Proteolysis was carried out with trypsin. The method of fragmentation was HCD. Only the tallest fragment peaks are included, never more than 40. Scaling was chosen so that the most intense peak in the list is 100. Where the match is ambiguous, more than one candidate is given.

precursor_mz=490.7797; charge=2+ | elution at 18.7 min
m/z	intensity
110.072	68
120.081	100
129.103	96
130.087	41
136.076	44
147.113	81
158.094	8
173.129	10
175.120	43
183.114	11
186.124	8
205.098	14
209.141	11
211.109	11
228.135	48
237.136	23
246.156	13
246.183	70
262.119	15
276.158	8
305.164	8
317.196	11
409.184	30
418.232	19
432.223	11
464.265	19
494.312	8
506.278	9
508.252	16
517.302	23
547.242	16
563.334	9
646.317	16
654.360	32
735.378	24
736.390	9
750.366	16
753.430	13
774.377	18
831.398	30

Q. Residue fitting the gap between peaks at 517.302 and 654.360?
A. The gap comes to 137.058. The residue that fits is histidine (H), residue mass 137.059.

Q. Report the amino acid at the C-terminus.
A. Lysine, i.e. K.

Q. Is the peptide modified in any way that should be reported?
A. No modifications to list.

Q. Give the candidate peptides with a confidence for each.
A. LNVHVGDVK (confidence 99%)

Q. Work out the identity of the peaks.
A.
y1-H2O	129.10
y1	147.11
y2	246.18
imm H	110.07
b2	228.14
y1-NH3	130.09
y6	654.36
internal-HVGD	409.18
b7	735.38
y5	517.30
internal-VH	237.14
y4	418.23
b4	464.27
y7	753.43
internal-VH-CO	209.14
b2-NH3	211.11
b5	563.33
Probable co-eluting peptide: FGGAVDDAAR/2 at m/z 489.74, with y1 175.12, b2 205.10, y2 246.16, b3 262.12, y3 317.20, y4 432.22, y6 646.32, y8 774.38, y9 831.40